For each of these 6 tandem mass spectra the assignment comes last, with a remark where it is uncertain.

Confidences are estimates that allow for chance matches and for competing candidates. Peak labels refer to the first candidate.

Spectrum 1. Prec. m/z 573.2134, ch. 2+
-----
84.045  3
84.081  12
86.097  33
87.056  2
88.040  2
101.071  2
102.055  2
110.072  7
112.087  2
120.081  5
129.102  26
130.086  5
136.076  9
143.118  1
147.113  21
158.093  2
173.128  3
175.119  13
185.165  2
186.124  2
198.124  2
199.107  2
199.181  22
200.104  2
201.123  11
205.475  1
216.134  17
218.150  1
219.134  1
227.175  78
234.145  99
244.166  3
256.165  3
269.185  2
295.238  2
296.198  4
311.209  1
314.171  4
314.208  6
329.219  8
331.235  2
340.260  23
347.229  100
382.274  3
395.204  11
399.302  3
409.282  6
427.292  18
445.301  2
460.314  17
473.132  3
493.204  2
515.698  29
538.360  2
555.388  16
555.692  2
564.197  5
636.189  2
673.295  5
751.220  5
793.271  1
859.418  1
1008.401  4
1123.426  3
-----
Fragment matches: 88.04 is immonium D; 112.09 is immonium R-NH3; 136.08 is immonium Y; 158.09 is y1-NH3; 175.12 is y1; 395.20 is y3; 473.13 is b4; 493.20 is y4-NH3; 636.19 is b5; 673.30 is y5; 751.22 is b6; 1008.40 is y8
Top hit: DGYDYDGYR + a sodium ion in place of a proton (+21.982 Da) (site open), tentative, 40%; another sequence or form, tentative, 60%

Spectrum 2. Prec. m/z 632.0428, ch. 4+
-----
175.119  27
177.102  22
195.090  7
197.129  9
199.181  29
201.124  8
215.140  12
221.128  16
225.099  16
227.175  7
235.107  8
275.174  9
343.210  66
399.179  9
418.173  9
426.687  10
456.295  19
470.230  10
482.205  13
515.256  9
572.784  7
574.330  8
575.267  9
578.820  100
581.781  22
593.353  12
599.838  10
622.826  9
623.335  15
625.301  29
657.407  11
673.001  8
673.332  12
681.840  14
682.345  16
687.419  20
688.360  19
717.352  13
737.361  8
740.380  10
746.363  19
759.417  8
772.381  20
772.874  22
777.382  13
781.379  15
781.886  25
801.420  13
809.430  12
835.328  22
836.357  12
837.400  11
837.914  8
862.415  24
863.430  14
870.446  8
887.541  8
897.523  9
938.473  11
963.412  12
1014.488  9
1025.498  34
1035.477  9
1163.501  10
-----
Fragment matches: 175.12 is y1; 177.10 is a1; 195.09 is int. GH; 201.12 is int. IS; 225.10 is int. HS; 235.11 is int. SF; 343.21 is y3; 399.18 is b3; 418.17 is b7++; 456.30 is y4; 482.21 is b8++; 572.78 is y10-H2O++; 581.78 is y10++; 593.35 is y5; 625.30 is y11++; 673.33 is y12-NH3++; 681.84 is y12++; 682.35 is y12++ iso1; 737.36 is y13-H2O++; 746.36 is y13++; 772.87 is y14-H2O++; 781.89 is y14++; 809.43 is y7; 837.40 is y15-NH3++; 938.47 is y8; 1025.50 is y9
Top hit: [Carbamidomethyl]-FGHSSFDQAEISHSESEHLPAR, tentative, 40%; FGH[Carbamidomethyl]SSFDQAEISHSESEHLPAR, speculative, 30%; another sequence or form, speculative, 30%
These differ only in where the modification sits.

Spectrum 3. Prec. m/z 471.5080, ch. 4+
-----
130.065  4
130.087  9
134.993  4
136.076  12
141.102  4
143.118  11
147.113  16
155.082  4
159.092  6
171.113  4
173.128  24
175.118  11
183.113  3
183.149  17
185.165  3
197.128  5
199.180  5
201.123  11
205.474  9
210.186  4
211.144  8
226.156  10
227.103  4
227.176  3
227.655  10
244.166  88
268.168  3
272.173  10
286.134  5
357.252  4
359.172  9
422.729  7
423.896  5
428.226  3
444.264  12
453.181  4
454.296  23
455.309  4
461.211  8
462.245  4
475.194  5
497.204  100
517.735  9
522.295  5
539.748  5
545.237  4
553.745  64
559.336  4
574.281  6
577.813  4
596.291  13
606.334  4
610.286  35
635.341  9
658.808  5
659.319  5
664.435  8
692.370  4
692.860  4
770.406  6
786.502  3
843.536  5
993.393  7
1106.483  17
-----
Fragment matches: 130.09 is y1-NH3; 147.11 is y1; 159.09 is immonium W; 173.13 is a2; 183.11 is b2-H2O; 201.12 is b2; 226.16 is y2-H2O; 227.66 is y4++; 244.17 is y2; 357.25 is y3; 454.30 is y4; 522.30 is y9++; 577.81 is y10-H2O++; 635.34 is y11++; 664.44 is y6; 692.37 is y12++; 993.39 is b8; 1106.48 is b9
Top hit: TVLWNPEDLIPLPIPK with a potassium ion in place of a proton (+37.956 Da) (unlocalised), good, 90%
Taxon: Homo sapiens

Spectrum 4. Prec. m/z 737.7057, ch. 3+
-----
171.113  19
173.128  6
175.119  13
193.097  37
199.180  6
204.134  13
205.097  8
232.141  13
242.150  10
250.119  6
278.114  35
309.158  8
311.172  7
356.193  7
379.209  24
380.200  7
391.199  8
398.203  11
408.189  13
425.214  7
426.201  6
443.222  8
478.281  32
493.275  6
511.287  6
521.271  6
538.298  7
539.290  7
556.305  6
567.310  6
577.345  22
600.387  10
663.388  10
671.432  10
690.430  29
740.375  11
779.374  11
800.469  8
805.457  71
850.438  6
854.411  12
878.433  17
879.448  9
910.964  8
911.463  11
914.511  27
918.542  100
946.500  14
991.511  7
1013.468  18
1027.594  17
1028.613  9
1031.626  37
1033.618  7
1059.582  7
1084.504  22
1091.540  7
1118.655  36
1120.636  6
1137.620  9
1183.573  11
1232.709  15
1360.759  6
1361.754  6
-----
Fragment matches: 193.10 is a1; 204.13 is y2; 250.12 is a2; 278.11 is b2; 391.20 is b3; 567.31 is y5; 854.41 is y14++; 910.96 is y15++; 911.46 is y15++ iso1; 946.50 is y8; 1059.58 is y9
Top hit: [Carbamidomethyl]-YGIIC[Carbamidomethyl]MEDLIHEIYTVGK, speculative, 35%; another sequence or form, fair, 65%

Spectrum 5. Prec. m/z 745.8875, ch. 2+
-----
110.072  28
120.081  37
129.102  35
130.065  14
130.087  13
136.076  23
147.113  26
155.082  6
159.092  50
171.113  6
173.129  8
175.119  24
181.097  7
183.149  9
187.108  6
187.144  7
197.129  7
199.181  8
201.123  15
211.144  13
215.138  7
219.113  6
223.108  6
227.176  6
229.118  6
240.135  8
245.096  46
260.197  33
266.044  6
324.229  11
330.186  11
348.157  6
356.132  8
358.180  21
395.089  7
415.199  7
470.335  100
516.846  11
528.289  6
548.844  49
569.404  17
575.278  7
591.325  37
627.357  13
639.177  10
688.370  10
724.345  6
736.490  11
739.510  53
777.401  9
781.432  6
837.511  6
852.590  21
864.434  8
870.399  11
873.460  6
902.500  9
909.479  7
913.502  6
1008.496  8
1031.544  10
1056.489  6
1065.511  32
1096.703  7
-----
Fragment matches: 129.10 is y1-H2O; 130.09 is y1-NH3; 147.11 is y1; 260.20 is y2; 266.04 is b2; 324.23 is int. PIL; 358.18 is int. PM[Oxidation]I; 395.09 is b3; 415.20 is int. PM[Oxidation]IG; 470.34 is y4; 516.85 is y10-CH4SO++; 528.29 is int. PM[Oxidation]IGL; 548.84 is y10++; 569.40 is y5; 627.36 is int. PM[Oxidation]IGLV; 639.18 is b5; 739.51 is y7; 852.59 is y8
Top hit: NC[Trioxidation]EPM[Oxidation]IGLVPILK, good, 90%
Backbone bonds with an ion: 8 of 12
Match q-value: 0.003
Taxon: Homo sapiens

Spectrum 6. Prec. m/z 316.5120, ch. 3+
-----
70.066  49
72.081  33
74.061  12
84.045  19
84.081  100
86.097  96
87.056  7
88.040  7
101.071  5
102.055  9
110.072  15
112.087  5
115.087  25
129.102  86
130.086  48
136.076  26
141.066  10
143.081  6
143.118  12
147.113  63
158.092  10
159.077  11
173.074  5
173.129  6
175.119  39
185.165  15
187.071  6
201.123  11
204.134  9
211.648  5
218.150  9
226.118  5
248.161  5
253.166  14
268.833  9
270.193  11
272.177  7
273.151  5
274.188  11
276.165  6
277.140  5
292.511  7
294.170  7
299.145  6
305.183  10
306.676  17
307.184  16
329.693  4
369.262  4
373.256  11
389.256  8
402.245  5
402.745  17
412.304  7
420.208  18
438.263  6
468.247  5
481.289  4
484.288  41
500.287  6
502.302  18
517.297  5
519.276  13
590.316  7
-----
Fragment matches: none made
Top hit: unknown

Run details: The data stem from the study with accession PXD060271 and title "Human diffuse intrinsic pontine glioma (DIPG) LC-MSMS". Sampled organism(s): Homo sapiens. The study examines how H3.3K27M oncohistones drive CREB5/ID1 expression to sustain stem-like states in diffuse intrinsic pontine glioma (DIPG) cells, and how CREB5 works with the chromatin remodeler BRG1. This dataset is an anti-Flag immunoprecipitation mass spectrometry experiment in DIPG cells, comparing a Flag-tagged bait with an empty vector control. Peptides were produced with trypsin as the protease. Precursors were fragmented using HCD; instrument: Q Exactive HF.